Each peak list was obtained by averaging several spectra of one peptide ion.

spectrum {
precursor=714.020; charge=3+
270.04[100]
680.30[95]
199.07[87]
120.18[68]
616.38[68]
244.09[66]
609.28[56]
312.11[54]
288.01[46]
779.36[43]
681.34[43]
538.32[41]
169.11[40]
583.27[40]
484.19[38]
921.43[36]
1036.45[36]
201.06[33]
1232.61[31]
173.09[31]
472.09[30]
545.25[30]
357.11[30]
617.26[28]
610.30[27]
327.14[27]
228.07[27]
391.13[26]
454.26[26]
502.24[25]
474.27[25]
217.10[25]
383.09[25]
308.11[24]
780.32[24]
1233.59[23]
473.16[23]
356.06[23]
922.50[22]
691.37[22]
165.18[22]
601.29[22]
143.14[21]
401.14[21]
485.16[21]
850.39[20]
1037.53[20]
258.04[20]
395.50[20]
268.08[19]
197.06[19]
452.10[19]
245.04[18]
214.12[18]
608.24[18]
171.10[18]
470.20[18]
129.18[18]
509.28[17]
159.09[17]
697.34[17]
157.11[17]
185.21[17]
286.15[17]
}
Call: DTALTVFC[Carbamidomethyl]PVDAAVAAFM[Oxidation]PK
Certainty: almost certain, 99%
Mods: carbamidomethylation on C8 and oxidation on M18; Chemical formula: C96H150N22O29S2; Calculated mass: 2139.0380 Da; Share of listed intensity explained: 46%; Bond coverage: 15 of 19
Annotated peaks: 680.30 -> y6; 199.07 -> b2-H2O; 120.18 -> imm F; 244.09 -> y2; 609.28 -> y5; 288.01 -> b3; 779.36 -> y7; 538.32 -> y4; 583.27 -> b6-H2O; 484.19 -> b5-H2O; 921.43 -> y9; 1036.45 -> y10; 1232.61 -> y12; 391.13 -> y3; 502.24 -> b5; 217.10 -> b2; 383.09 -> b4-H2O; 780.32 -> y7 13C; 1233.59 -> y12 13C; 922.50 -> y9 13C; 601.29 -> b6; 401.14 -> b4; 850.39 -> y8; 1037.53 -> y10 13C

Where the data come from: The origin of the sample is Zea mays. The method of fragmentation was HCD. Fragment masses are of low resolution, good to about 0.5 m/z.